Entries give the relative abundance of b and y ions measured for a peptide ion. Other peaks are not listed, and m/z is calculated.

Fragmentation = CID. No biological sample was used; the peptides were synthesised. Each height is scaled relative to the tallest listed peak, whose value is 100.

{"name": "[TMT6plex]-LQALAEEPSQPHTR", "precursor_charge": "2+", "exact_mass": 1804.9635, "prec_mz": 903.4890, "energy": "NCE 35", "productMz": [822.422,984.556,855.514,1151.544,655.434,542.350,951.464,471.313,726.471,510.278,1080.507,1264.628,1335.665,1296.700,1463.724,343.254,1081.609,816.433,1631.859,638.337,725.369,765.909,1168.641,1530.811], "int": [100,71,60,39,38,34,33,31,28,24,24,21,18,16,16,11,9,5,4,3,3,3,3,1], "ion": ["y7+","b7+","b6+","y10+","b4+","b3+","y8+","b2+","b5+","y4+","y9+","y11+","y12+","b10+","y13+","b1+","b8+","b13++","b13+","y5+","y6+","b12++","b9+","b12+"]}

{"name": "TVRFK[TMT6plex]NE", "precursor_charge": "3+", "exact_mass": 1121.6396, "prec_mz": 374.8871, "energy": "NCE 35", "productMz": [461.769,357.224,431.279,488.301,201.123,511.303,148.060,262.103,504.293,310.184,383.718], "int": [100,45,24,19,9,8,4,4,4,3,2], "ion": ["y5++","b3+","b5++","b6++","b2+","y6++","y1+","y2+","b4+","y3++","y4++"]}

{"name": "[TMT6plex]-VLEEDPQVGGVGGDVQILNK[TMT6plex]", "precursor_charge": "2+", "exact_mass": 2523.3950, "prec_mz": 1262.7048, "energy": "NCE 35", "productMz": [815.435,1709.975,1385.795,943.614,1172.684,1139.615,700.408,1040.546,571.365,1352.726,1581.796,603.403,1328.774,1484.863,442.323,490.319,716.487,844.545,1115.662,1196.636,1042.047,1825.002,1058.641,1808.923,376.276,1271.752,1409.747,1680.864,1922.007,1954.044,855.491,912.488,1466.769], "int": [100,62,28,19,19,16,11,11,10,9,9,8,7,7,5,5,5,5,5,5,4,4,3,3,2,2,2,2,2,2,1,1,1], "ion": ["b5+","y15+","y12+","y6+","y9+","b8+","b4+","b7+","b3+","b11+","b14+","y3+","y11+","y13+","b2+","y2+","y4+","y5+","y8+","b9+","y18++","y16+","y7+","b16+","y1+","y10+","b12+","b15+","b17+","y17+","y15++","b6+","b13+"]}

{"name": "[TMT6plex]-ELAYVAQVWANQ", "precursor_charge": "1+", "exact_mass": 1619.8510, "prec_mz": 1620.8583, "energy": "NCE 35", "productMz": [1103.630,1004.561,1360.746,1289.709,805.466,1474.789,876.503,706.397,543.334,472.297], "int": [100,57,39,36,33,30,27,22,10,3], "ion": ["b8+","b7+","b10+","b9+","b5+","b11+","b6+","b4+","b3+","b2+"]}

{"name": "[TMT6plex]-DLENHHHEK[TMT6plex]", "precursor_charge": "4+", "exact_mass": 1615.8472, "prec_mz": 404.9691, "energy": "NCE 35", "productMz": [387.198,390.222,321.692,344.184,376.276,424.893,345.197,488.246,458.281,505.318,556.775,515.773,587.324,419.716,371.519,414.534,306.170,701.367,325.833,838.426,580.294,642.377,260.484,214.797,253.163,621.297,779.436], "int": [100,71,67,67,62,61,59,54,50,38,38,35,35,34,31,29,18,14,10,10,9,5,2,1,1,1,1], "ion": ["y7+++","y4++","y3++","y6+++","y1+","y8+++","b1+","b6++","b2+","y2+","b7++","y6++","b3+","b5++","b7+++","b8+++","y5+++","b4+","b6+++","b5+","y7++","y3+","y4+++","y3+++","y2++","b8++","y4+"]}

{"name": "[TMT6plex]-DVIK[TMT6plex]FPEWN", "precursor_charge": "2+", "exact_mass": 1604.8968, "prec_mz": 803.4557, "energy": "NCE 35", "productMz": [644.389,737.429,531.342,1061.676,914.608,457.807,444.266,345.197,557.350,1049.562,692.304,1162.646,545.235,1261.714,579.868,1287.771,319.140], "int": [100,52,38,29,23,20,19,17,16,14,8,8,7,7,6,3,2], "ion": ["b7++","b8++","b5++","b5+","b4+","b4++","b2+","b1+","b3+","y6+","y5+","y7+","y4+","y8+","b6++","b7+","y2+"]}

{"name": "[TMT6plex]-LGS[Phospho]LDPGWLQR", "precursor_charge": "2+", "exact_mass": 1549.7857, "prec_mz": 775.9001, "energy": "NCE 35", "productMz": [756.415,795.385,984.526,343.254,400.276,416.262,602.341,659.362,680.358,871.442,1135.539,1208.546,1376.681], "int": [100,38,4,3,2,2,2,2,2,2,1,1,1], "ion": ["y6+","b5+","y8+","b1+","b2+","y3+","y4+","y5+","b4+","y7+","b8+","y10+","b10+"]}

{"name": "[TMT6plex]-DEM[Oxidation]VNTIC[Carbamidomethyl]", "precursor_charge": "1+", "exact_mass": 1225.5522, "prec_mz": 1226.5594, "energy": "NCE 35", "productMz": [1048.518,935.434,834.386,720.344,474.240,621.275,345.197,753.327], "int": [100,39,19,14,11,11,3,1], "ion": ["b7+","b6+","b5+","b4+","b2+","b3+","b1+","y6+"]}

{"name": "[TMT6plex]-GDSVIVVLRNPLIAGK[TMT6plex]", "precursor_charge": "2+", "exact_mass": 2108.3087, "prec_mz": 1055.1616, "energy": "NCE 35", "productMz": [854.556,827.555,376.276,504.334,701.403,800.472,941.598,899.540,1012.624,588.319,1309.852,402.219,1605.989,433.297,1282.768,1408.920,1097.699,1210.783,1522.004,1708.105,912.069,1168.725,489.251,617.418,803.498,1677.026,746.956,839.017,867.527,1492.905,730.502,761.506,1734.047,690.414,811.040,605.895,641.888,655.430,704.964,1621.073,1379.821], "int": [100,26,23,19,19,19,18,16,15,14,14,12,12,11,11,11,10,10,9,9,8,8,7,7,7,7,6,6,5,5,4,4,4,3,3,2,2,2,2,2,1], "ion": ["y14++","y6+","y1+","y3+","b5+","b6+","y7+","b7+","b8+","b4+","y10+","b2+","b13+","y2+","b10+","y11+","y8+","y9+","y12+","y14+","y15++","b9+","b3+","y4+","b13++","b14+","b12++","b14++","b15++","b12+","y5+","y12++","b15+","b11++","y13++","y9++","b10++","y10++","y11++","y13+","b11+"]}

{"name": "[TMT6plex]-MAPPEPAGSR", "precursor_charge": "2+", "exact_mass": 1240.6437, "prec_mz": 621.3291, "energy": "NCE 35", "productMz": [487.262,810.410,755.396,432.248,361.211,881.448,713.358,923.486,405.709,529.301,1067.539,980.507,319.172], "int": [100,91,82,75,50,36,9,6,4,4,4,3,1], "ion": ["y5+","y8+","b5+","b2+","b1+","y9+","y7+","b7+","y8++","b3+","b9+","b8+","y3+"]}

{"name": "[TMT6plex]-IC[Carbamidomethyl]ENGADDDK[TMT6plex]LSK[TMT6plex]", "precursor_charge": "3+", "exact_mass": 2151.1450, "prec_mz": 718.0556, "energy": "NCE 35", "productMz": [675.387,467.328,989.456,582.355,524.842,905.456,1104.483,1219.510,376.276,463.308,703.898,788.888,343.254,576.392,632.328,760.920,845.430,888.946,639.869,746.370,825.441,874.429,933.650], "int": [100,65,50,42,38,23,23,23,12,12,12,12,8,8,8,8,8,8,4,4,4,4,4], "ion": ["y8++","y4++","b7+","y6++","y5++","y12++","b8+","b9+","y1+","y2+","y9++","b10++","b1+","y3+","b3+","y10++","b11++","b12++","y7++","b4+","y11++","b6+","y4+"]}

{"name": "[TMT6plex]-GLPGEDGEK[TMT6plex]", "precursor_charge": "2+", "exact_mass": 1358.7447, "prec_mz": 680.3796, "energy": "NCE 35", "productMz": [562.340,960.484,798.419,400.276,287.192,376.276,984.484,480.745,806.409,863.431,1073.568,505.318,554.350,855.441,537.287,683.393], "int": [100,95,75,51,27,24,11,7,5,5,4,3,3,3,2,2], "ion": ["y3+","y7+","b6+","b2+","b1+","y1+","b8+","y7++","y5+","y6+","y8+","y2+","b4+","b7+","y8++","b5+"]}